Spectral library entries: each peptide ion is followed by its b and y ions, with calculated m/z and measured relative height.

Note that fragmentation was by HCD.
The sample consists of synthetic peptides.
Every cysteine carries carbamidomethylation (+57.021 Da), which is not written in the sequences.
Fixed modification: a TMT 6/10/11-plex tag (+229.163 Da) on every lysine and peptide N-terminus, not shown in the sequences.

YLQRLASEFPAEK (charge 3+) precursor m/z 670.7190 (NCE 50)
253.163 (6) (y2 2+)
337.208 (3) (y4 2+)
376.276 (54) (y1)
393.234 (100) (b1)
395.742 (12) (b4 2+)
487.803 (2) (b6 2+)
505.318 (35) (y2)
506.318 (87) (b2)
531.319 (6) (b7 2+)
576.355 (38) (y3)
595.840 (14) (b8 2+)
634.376 (43) (b3)
673.408 (36) (y4)
717.901 (2) (b10 2+)
753.419 (2) (b11 2+)
790.477 (7) (b4)
820.477 (6) (y5)
903.561 (2) (b5)
1036.551 (5) (y7)
1061.630 (3) (b7)
1190.673 (8) (b8)

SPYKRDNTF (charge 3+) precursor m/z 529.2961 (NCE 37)
166.086 (29) (y1)
267.134 (16) (y2)
317.202 (70) (b1)
414.255 (4) (b2)
467.792 (100) (b4 2+)
505.285 (4) (y6 2+)
577.318 (9) (b3)
586.817 (4) (y7 2+)
603.356 (12) (b6 2+)
635.343 (76) (y8 2+)
660.377 (4) (b7 2+)
1009.563 (2) (y6)
1269.679 (3) (y8)

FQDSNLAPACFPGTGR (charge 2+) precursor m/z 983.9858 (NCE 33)
175.119 (12) (y1)
377.239 (50) (b1)
487.262 (50) (y5)
505.297 (25) (b2)
620.324 (100) (b3)
634.331 (12) (y6)
821.399 (50) (b5)
934.483 (50) (b6)
962.451 (88) (y9)
1005.520 (88) (b7)
1033.488 (25) (y10)
1347.647 (38) (y13)

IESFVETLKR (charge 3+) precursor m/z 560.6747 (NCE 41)
175.119 (86) (y1)
266.692 (3) (y2 2+)
323.234 (7) (y3 2+)
343.254 (34) (b1)
373.758 (68) (y4 2+)
438.279 (6) (y5 2+)
472.297 (40) (b2)
487.813 (6) (y6 2+)
559.329 (85) (b3)
561.348 (63) (y7 2+)
604.864 (33) (y8 2+)
645.461 (4) (y3)
669.385 (48) (y9 2+)
706.397 (100) (b4)
746.509 (12) (y4)
753.453 (40) (b9 2+)
805.466 (45) (b5)
875.551 (22) (y5)
934.508 (33) (b6)
974.620 (18) (y6)
1035.556 (13) (b7)
1121.688 (10) (y7)
1148.640 (5) (b8)
1208.720 (15) (y8)
1337.763 (14) (y9)

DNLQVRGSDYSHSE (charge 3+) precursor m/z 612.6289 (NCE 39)
148.060 (7) (y1)
235.092 (10) (y2)
345.197 (9) (b1)
372.151 (6) (y3)
441.167 (1) (y8 2+)
459.240 (10) (b2)
478.280 (6) (b6 2+)
550.307 (2) (b8 2+)
572.324 (11) (b3)
607.820 (100) (b9 2+)
689.352 (19) (b10 2+)
700.383 (8) (b4)
732.868 (33) (b11 2+)
799.451 (3) (b5)